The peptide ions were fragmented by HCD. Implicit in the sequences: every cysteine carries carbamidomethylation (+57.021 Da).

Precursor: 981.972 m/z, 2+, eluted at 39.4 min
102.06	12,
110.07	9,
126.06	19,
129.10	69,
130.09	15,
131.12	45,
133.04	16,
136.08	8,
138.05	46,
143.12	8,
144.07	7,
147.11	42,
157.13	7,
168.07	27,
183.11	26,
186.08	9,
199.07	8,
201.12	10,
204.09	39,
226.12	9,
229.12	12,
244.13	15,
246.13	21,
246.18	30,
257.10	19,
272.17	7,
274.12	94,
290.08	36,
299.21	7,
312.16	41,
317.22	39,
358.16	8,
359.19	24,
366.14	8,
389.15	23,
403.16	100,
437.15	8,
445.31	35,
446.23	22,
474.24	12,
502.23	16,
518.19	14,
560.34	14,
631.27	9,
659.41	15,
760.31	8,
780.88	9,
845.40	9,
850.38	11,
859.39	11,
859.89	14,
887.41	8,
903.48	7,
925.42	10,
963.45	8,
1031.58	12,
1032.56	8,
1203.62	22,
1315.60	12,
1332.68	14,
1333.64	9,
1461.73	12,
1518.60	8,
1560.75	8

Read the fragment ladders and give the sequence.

Given a precursor m/z of 981.972 and a charge of 2+, the neutral mass equals 1961.929 Da.

y series, reading in from the C-terminus, initial value water plus a proton (19.018):
y1 147.11: +128.09 = K
y2 246.18: +99.07 = V
y3 317.22: +71.04 = A
y4 445.31: +128.09 = K
y5 560.34: +115.03 = D
y6 659.41: +99.07 = V
y8 903.48: +244.07 = possibly D + E, or M(+15.99) + P (order not shown)
y9 1031.58: +128.10 = K
y11 1203.62: +172.04 = possibly D + G (order not shown)
y12 1332.68: +129.06 = E
y13 1461.73: +129.05 = E
Step from the last y ion to MH+: 501.21 = an unread stretch

b series read N-terminus first; origin at a proton (1.007):
b2 274.12: +273.11 = possibly C(+57.02) + L/I, or S + W (order not shown)
b3 403.16: +129.04 = a mass that would fit E
b4 502.23: +99.07 = V
b5 631.27: +129.04 = E
b6 760.31: +129.04 = E

That gives [273.11][129.04]VEE[172.04]K[244.07]VDKAVK; these steps do not settle the rest.

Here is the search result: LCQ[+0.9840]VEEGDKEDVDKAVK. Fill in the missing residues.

273.11 = LC[+57.0215] (calculated 273.115)
129.04 = Q[+0.9840] (calculated 129.043)
172.04 = GD (calculated 172.048)
244.07 = ED (calculated 244.070)
The peptide's calculated mass is 1961.925 Da.

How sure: very high, 99%
Annotated peaks: 147.11 = y1 +K; 246.18 = y2 +V; 317.22 = y3 +A; 445.31 = y4 +K; 560.34 = y5 +D; 659.41 = y6 +V; 903.48 = y8 +ED; 1031.58 = y9 +K; 1203.62 = y11 +GD; 1332.68 = y12 +E; 1461.73 = y13 +E; 1560.75 = y14 +V; 780.88 = y14 2+; 845.40 = y15 2+ +Q[+0.9840]; 925.42 = y16 2+ +C; 274.12 = b2 +LC; 403.16 = b3 +Q[+0.9840]; 502.23 = b4 +V; 631.27 = b5 +E; 760.31 = b6 +E; 1518.60 = b13; 859.39 = b15 2+ +KA; 129.10 = y1-H2O; 130.09 = y1-NH3; 299.21 = y3-H2O; 850.38 = b15-H2O 2+; 246.13 = a2; 474.24 = a4; 201.12 = int. Q[+0.9840]V-CO; 229.12 = int. Q[+0.9840]V; 244.13 = int. DK; 290.08 = int. CQ[+0.9840]; 358.16 = int. Q[+0.9840]VE; 389.15 = int. CQ[+0.9840]V; 518.19 = int. CQ[+0.9840]VE; 102.06 = imm. E; 133.04 = imm. C(cam); 859.89 = b15 2+ isotope